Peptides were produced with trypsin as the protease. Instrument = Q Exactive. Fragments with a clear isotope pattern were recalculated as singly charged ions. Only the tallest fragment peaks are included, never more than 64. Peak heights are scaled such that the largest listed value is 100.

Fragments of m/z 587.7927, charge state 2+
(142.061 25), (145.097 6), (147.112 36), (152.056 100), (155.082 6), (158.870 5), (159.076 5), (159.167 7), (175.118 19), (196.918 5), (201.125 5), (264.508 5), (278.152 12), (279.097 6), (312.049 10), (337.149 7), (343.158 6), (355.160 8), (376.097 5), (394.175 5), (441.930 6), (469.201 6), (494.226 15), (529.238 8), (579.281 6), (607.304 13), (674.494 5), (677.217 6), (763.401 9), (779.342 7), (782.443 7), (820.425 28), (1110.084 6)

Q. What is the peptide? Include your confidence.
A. {"(-17.03)-QAATGGVISEMK": "99%"}

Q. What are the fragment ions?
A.
- 147.11: y1
- 155.08: a2
- 278.15: y2
- 337.15: b4-H2O
- 355.16: b4
- 394.18: b5-H2O
- 469.20: b6
- 494.23: y4
- 579.28: precursor-NH3++
- 607.30: y5
- 763.40: y7
- 820.43: y8

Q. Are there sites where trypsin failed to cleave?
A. Zero missed sites.

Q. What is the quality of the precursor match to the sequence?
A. That is an error of +0.7 ppm, since the calculated m/z is 587.7923.

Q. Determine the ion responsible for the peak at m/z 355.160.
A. m/z: 355.160 | Ion: b4 | Description: the first 4 residues (QAAT), charge 1+